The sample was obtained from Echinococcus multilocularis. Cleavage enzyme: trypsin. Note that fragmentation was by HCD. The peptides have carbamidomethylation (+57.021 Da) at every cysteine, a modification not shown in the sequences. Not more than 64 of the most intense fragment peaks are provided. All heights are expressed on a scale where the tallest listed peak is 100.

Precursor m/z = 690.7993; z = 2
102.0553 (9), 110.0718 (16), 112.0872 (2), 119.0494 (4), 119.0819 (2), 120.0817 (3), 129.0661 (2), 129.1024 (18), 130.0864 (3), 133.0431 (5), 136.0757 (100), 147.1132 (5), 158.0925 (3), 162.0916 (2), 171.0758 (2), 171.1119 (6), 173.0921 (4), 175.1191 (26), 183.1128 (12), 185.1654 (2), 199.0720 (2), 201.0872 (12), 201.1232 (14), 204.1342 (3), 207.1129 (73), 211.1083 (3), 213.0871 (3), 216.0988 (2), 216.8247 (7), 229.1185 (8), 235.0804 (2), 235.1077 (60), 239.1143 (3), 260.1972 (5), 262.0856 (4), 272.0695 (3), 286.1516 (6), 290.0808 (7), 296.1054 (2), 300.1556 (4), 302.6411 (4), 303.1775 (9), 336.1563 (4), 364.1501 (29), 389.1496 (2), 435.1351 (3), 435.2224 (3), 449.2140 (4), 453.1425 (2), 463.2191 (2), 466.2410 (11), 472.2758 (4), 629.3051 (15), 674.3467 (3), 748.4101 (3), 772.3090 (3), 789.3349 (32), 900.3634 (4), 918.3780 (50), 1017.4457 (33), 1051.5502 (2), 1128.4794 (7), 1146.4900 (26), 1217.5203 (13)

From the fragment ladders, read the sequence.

Precursor m/z 690.7993 at 2+ works out to 1379.584 Da neutral mass.

y ladder (C-terminus first), start = water + proton (19.018):
y1 175.1191: +156.1013 = R
y2 303.1775: +128.0584 = Q
y3 466.2410: +163.0635 = Y
y4 629.3051: +163.0641 = Y
y5 789.3349: +160.0298 = C(+57.02)
y6 918.3780: +129.0431 = E
y7 1017.4457: +99.0677 = V
y8 1146.4900: +129.0443 = E
y9 1217.5203: +71.0303 = A
Step from the final y ion to the whole peptide (MH+): 163.07 = Y

b series, N-terminal residue first, counted from a proton (1.007):
b2 235.1077: +234.1004 = a gap that may be A + Y, or F + S, or H + P (this step gives no order)
b3 364.1501: +129.0424 = E
b4 463.2191: +99.0690 = V

YAEVECYYQR is the matched peptide, and its calculated mass is 1379.582 Da.

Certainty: almost certain, 99%
What each peak is: 175.1191 y1 | 303.1775 y2 | 466.2410 y3 | 629.3051 y4 | 789.3349 y5 | 918.3780 y6 | 1017.4457 y7 | 1146.4900 y8 | 1217.5203 y9 | 235.1077 b2 | 364.1501 b3 | 463.2191 b4 | 158.0925 y1-NH3 | 286.1516 y2-NH3 | 449.2140 y3-NH3 | 772.3090 y5-NH3 | 900.3634 y6-H2O | 1128.4794 y8-H2O | 207.1129 a2 | 336.1563 a3 | 435.2224 a4 | 173.0921 internal AE-CO | 201.0872 internal AE | 201.1232 internal EV-CO | 211.1083 internal EV-H2O | 229.1185 internal EV | 262.0856 internal EC-CO | 272.0695 internal EC-H2O | 290.0808 internal EC | 300.1556 internal AEV | 389.1496 internal VEC | 435.1351 internal ECY-H2O | 453.1425 internal ECY | 102.0553 Imm-E | 112.0872 Imm-R-NH3 | 133.0431 Imm-C(cam) | 136.0757 Imm-Y